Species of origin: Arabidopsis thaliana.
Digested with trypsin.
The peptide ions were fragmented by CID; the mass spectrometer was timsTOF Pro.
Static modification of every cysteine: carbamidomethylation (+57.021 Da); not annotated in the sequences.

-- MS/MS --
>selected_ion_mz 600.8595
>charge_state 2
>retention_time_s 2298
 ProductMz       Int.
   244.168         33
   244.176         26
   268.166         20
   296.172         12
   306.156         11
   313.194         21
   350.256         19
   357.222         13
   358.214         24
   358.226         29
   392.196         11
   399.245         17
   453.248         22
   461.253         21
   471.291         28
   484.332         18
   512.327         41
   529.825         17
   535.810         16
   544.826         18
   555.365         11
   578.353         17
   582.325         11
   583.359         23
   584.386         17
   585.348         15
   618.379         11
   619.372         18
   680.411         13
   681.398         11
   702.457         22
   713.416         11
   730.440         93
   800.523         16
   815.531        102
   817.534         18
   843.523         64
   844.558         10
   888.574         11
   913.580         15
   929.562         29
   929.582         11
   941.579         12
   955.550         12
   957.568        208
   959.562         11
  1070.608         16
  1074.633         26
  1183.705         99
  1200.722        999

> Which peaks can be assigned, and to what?
* 244.168 = y2
* 358.214 = y3
* 399.245 = b3
* 484.332 = a4
* 512.327 = b4
* 535.810 = y9-NH3++
* 713.416 = b6-NH3
* 730.440 = b6
* 815.531 = a7
* 843.523 = b7
* 957.568 = b8
* 1070.608 = y9-NH3
* 1200.722 = parent

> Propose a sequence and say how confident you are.
IRELAFLNPK, secure, 99%

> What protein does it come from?
DNA gyrase subunit B, mitochondrial (GYRBM, Q94BZ7), residues 282 to 291; the same sequence is also encoded elsewhere (other genes: 7).

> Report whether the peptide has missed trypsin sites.
Yes; the enzyme missed 1, after R2.